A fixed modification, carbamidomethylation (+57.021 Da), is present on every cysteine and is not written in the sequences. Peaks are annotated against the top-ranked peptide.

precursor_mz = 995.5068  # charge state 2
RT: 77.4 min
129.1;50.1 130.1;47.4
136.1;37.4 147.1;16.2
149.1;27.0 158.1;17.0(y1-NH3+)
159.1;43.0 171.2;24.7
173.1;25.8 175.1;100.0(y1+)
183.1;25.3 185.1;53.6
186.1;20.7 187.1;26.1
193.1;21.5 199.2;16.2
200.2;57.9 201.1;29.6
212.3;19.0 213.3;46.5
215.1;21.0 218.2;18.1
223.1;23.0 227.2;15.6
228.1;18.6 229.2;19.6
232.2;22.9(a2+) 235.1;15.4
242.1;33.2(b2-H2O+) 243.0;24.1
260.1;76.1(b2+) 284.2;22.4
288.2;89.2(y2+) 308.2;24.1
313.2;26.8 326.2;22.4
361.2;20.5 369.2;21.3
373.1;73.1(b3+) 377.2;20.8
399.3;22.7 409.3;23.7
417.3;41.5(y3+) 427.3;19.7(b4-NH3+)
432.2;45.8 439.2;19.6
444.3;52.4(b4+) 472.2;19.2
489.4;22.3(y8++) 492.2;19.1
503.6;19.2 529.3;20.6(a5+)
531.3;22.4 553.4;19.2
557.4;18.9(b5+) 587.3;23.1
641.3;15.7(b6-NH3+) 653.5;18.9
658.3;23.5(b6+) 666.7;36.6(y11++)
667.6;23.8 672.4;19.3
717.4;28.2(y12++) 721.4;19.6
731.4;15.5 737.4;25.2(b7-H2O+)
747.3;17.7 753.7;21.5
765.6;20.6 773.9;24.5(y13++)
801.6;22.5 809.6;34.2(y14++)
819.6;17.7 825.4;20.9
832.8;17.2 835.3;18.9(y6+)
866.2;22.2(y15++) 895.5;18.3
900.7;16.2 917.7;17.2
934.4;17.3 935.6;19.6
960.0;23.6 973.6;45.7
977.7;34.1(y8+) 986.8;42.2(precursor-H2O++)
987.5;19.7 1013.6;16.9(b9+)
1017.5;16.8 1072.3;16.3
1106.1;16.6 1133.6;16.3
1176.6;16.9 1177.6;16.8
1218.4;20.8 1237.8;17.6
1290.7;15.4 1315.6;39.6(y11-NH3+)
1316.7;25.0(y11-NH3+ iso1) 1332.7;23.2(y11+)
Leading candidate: MQLALTPEEAAFRDELR
Confidence: 99%
PTMs: none
Precursor error: +0.0 ppm
Cleavages seen: 10 of 16
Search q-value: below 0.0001
Source protein: Acyl-CoA dehydrogenase (MSMEI_6339, I7FN87)
Protein positions: 1-17
Species: Mycolicibacterium smegmatis

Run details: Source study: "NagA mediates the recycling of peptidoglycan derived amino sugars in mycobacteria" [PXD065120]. The analysed material came from Mycolicibacterium smegmatis. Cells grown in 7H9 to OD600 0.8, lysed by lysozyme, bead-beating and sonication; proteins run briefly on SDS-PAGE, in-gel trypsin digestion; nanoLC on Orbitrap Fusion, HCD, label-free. Sample conditions: material: whole cells; medium: Middlebrook 7H9; time: mid-exponential phase (OD600 0.8); genotype: nagA deletion mutant. Proteolysis: trypsin. Measured on Orbitrap Fusion. The fragment scans are low resolution (about ±0.5 m/z).